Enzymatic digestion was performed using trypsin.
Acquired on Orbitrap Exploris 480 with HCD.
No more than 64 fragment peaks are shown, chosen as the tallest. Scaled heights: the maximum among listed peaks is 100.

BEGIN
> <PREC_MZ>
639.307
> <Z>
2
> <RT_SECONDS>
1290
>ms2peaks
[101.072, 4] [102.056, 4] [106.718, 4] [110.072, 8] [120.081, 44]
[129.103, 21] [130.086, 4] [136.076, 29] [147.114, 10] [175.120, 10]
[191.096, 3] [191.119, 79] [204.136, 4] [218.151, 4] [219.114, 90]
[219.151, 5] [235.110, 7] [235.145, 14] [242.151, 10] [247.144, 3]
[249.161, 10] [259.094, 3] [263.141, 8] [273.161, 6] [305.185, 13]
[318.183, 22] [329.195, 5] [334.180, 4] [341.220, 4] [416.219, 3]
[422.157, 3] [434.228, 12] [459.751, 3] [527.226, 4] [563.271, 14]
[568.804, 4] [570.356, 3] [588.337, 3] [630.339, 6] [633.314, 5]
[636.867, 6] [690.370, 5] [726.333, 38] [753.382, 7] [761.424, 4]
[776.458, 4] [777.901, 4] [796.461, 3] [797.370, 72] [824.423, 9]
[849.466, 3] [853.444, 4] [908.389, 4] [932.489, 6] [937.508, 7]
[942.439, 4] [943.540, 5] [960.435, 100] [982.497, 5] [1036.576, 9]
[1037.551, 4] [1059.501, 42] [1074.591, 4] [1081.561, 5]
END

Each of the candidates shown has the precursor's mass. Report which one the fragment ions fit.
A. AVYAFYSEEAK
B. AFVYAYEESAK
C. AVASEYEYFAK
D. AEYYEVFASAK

Candidate B, AFVYAYEESAK. Matched b and y ions: 5 for A, 11 for B, 3 for C and 3 for D.

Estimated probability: 0.99
Ions assigned: 102.056 imm(E), 120.081 imm(F), 129.103 y1-18, 130.086 y1-17, 136.076 imm(Y), 147.114 y1, 191.119 a2, 218.151 y2, 219.114 b2, 219.151 internal FV-28, 235.110 internal YA, 235.145 internal VY-28, 247.144 internal FV, 259.094 internal EE, 263.141 internal VY, 305.185 y3, 318.183 b3, 334.180 internal VYA, 416.219 y4-18, 422.157 internal YEE, 434.228 y4, 563.271 y5, 726.333 y6, 797.370 y7, 960.435 y8, 1059.501 y9